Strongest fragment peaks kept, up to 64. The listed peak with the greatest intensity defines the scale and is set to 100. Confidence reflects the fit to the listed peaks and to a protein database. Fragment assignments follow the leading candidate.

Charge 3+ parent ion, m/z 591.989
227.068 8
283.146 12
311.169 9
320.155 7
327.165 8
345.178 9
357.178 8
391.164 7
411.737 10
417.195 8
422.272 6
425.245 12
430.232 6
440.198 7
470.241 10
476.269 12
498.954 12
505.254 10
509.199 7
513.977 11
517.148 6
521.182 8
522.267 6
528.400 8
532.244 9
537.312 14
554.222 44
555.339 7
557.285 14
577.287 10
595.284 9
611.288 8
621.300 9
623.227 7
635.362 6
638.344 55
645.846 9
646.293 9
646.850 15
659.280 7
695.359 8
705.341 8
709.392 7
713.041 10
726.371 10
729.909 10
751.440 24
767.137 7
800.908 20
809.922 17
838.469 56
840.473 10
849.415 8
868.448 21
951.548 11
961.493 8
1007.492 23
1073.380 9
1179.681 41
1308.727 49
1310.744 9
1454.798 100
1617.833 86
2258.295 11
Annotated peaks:
* 422.272 = y3
* 537.312 = y4
* 638.344 = y5
* 751.440 = y6
* 838.469 = y7
* 951.548 = y8
* 1179.681 = y10
* 1454.798 = y12
* 1617.833 = y13
* 320.155 = b3
* 595.284 = b5
* 311.169 = y5-NH3++
* 645.846 = y11-NH3++
* 800.908 = y13-NH3++
* 577.287 = b5-H2O
* 327.165 = internal-TDK-H2O
* 345.178 = internal-TDK
* 357.178 = internal-QDL
* 417.195 = internal-SITD
* 554.222 = internal-YFQD
Call: GVYFQDLISITDKFK
Chance of being right: 99%
Runners-up: none found
Modifications: none
Molecular formula: C84H128N18O24
Theoretical neutral mass: 1772.9349 Da
Intensity explained: 53%
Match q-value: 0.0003
Measured neutral mass: 1772.945 Da
Cleavage: one end was not made by the enzyme
Residues the ladder does not order: G1-V2, F4-Q5, D6-L7, K13-K15

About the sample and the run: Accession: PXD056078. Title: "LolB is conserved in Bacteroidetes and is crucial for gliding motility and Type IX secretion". This sample is of Flavobacterium johnsoniae origin. Proteins were subjected to digestion with trypsin. The spectra were recorded on timsTOF Pro.